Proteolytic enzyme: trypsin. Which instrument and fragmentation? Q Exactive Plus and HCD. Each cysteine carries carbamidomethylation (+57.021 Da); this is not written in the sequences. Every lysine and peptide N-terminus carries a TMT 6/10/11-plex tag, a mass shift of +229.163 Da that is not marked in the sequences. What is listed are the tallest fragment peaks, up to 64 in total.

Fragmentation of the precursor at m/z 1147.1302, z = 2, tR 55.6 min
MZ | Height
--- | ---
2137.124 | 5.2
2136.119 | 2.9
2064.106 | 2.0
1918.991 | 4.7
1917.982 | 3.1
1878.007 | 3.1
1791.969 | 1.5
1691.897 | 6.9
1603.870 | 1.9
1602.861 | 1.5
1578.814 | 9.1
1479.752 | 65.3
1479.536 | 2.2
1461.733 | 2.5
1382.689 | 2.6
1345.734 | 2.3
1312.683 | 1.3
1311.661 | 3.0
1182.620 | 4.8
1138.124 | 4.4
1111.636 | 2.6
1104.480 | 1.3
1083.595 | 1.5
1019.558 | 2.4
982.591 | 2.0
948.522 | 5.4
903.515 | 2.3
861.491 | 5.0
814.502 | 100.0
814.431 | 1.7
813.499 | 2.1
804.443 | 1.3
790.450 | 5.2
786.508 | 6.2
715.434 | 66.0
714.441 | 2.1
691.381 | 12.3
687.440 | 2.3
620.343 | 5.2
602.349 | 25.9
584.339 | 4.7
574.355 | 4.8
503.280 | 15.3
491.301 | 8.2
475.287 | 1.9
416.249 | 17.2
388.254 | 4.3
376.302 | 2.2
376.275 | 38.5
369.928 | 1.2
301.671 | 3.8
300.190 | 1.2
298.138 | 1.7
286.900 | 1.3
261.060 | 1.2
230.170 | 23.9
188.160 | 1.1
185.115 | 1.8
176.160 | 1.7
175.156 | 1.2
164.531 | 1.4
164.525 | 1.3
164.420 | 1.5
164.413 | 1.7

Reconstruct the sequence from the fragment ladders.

Converting the precursor at m/z 1147.1302 (2+) to neutral mass gives 2292.246 Da.

Reading the y ions from the C-terminus, with water plus a proton (19.018) as the start:
y1 376.275: +357.257 = K(+229.16)
y2 491.301: +115.026 = D
y3 620.343: +129.042 = E
y4 691.381: +71.038 = A
y5 790.450: +99.069 = V
y6 861.491: +71.041 = A
y7 948.522: +87.031 = S
y8 1019.558: +71.036 = A
y9 1182.620: +163.062 = Y
y10 1311.661: +129.041 = E
y11 1382.689: +71.028 = A
y12 1479.752: +97.063 = P
y13 1578.814: +99.062 = V
y14 1691.897: +113.083 = L/I
y16 1878.007: +186.110 = a gap that fits S + V (order open)
Between the last y ion and the whole peptide (MH+): 415.25 = W with the terminal +229.16

b ions: N-terminus first, starting mass one proton (1.007):
b1 416.249: +415.242 = W with the terminal +229.16
b2 503.280: +87.031 = S
b3 602.349: +99.069 = V
b4 715.434: +113.085 = L/I
b5 814.502: +99.068 = V
b7 982.591: +168.089 = a gap that fits A + P (order open)
b8 1111.636: +129.045 = E
b10 1345.734: +234.098 = a gap that fits A + Y, or F + S, or H + P (order open)
b? 1602.861: +257.127 = a gap that fits A + W (order open)
b? 1917.982: +315.121 = a gap that fits E + W (order open)
From: last b ion; to: whole peptide (MH+ - H2O); difference: 357.26 = K(+229.16)

The peptide WSVLVPAEYASAVAEDK is the match, with a theoretical mass of 2292.241 Da. Caveat: nothing in these steps tells L from I.

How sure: 0.99
Peaks accounted for:
- whole tag, 230.170
- internal PAE, 298.138
- internal SVL, 300.190
- y(1), 376.275
- a(1), 388.254
- b(1), 416.249
- a(2), 475.287
- y(2), 491.301
- b(2), 503.280
- a(3), 574.355
- b(3)-H2O, 584.339
- b(3), 602.349
- y(3), 620.343
- a(4), 687.440
- y(4), 691.381
- b(4), 715.434
- a(5), 786.508
- y(5), 790.450
- b(5), 814.502
- y(6), 861.491
- y(7), 948.522
- b(7), 982.591
- y(8), 1019.558
- b(8), 1111.636
- p-H2O(2+), 1138.124
- y(9), 1182.620
- y(10), 1311.661
- b(10), 1345.734
- y(11), 1382.689
- y(12)-H2O, 1461.733
- y(12), 1479.752
- y(13), 1578.814
- b(13), 1602.861
- b(13) M+1, 1603.870
- y(14), 1691.897
- y(16), 1878.007
- b(16), 1917.982
- b(16) M+1, 1918.991